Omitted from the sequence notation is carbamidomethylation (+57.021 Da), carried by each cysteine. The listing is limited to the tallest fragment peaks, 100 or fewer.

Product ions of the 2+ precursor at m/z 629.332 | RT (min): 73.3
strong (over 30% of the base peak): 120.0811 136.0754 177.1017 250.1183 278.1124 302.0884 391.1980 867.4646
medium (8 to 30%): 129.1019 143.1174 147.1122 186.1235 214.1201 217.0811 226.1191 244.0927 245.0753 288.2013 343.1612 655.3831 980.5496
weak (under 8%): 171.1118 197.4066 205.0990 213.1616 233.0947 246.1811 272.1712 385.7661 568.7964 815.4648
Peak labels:
867.4646,y8+
250.1183,a2+
136.0754,immonium Y
391.1980,b3+
278.1124,b2+
655.3831,y6+
980.5496,y9+
272.1712,y2+
Possible peptides: {"NYLPDGNLVPR": "highly likely"}
Modifications: none; Chemical formula: C56H88N16O17; Theoretical neutral mass: 1256.6513 Da; Explained intensity: 44%; Cleavages seen: 4 of 10; Measured neutral mass: 1256.649 Da; Residues whose order the peaks leave open: N1-Y2, P4-D5, G6-V9, P10-R11

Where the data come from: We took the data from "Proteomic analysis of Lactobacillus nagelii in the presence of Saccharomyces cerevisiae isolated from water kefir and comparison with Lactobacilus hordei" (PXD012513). Recorded for this sample: organism: Liquorilactobacillus hordei; strain: TMW 1.1822; material: whole culture cells; treatment: none (single culture); time: 10 hour; medium: water kefir medium. Proteolysis: trypsin. Instrument used: Q Exactive HF. Fragmentation used: HCD.